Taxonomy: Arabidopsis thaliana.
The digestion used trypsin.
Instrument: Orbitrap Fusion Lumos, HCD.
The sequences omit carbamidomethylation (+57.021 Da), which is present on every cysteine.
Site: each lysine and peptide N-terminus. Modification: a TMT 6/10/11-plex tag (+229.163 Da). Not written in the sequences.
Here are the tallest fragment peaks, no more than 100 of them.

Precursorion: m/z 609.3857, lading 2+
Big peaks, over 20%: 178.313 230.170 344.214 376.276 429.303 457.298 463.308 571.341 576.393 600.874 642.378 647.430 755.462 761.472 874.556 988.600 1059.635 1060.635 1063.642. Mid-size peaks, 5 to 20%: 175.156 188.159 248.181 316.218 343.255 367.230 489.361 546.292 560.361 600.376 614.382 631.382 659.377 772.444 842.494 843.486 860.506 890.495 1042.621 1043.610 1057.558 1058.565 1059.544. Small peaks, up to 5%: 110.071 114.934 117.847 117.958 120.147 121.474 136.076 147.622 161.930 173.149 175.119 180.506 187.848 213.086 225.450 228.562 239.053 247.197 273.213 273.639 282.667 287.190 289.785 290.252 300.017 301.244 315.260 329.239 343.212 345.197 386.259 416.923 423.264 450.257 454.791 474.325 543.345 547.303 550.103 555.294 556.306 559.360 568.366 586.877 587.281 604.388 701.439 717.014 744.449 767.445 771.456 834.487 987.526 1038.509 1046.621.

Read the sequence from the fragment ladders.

From precursor m/z 609.3857 and charge 2+, the neutral mass comes to 1216.757 Da.

y ions read from the C-terminal end; the starting point is water plus a proton (19.018):
y1 376.276: +357.258 = K(+229.16)
y2 463.308: +87.032 = S
y3 576.393: +113.085 = L/I
y4 647.430: +71.037 = A
y5 761.472: +114.042 = N
y6 874.556: +113.084 = L/I
Remainder from the last y ion to MH+: 343.21 = N with the terminal +229.16

b series, read from the N-terminus, beginning at a proton (1.007):
b1 344.214: +343.207 = N with the terminal +229.16
b2 457.298: +113.084 = L/I
b3 571.341: +114.043 = N
b4 642.378: +71.037 = A
b5 755.462: +113.084 = L/I
b6 842.494: +87.032 = S
Subtracting water and the last b ion from MH+: 357.26 = K(+229.16)

NINALSK matches; calculated mass 1216.755 Da. Caveat: nothing in these steps tells L from I.

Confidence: 0.99
Identified fragments: 230.17 -> intact tag, 600.87 -> prec-NH3(2+), 344.21 -> b1, 761.47 -> y5, 463.31 -> y2, 376.28 -> y1, 571.34 -> b3, 755.46 -> b5, 457.30 -> b2, 647.43 -> y4, 642.38 -> b4, 576.39 -> y3, 429.30 -> a2, 874.56 -> y6, 842.49 -> b6, 316.22 -> a1, 600.38 -> prec-H2O(2+), 614.38 -> a4, 543.35 -> a3, 744.45 -> y5-NH3, 559.36 -> y3-NH3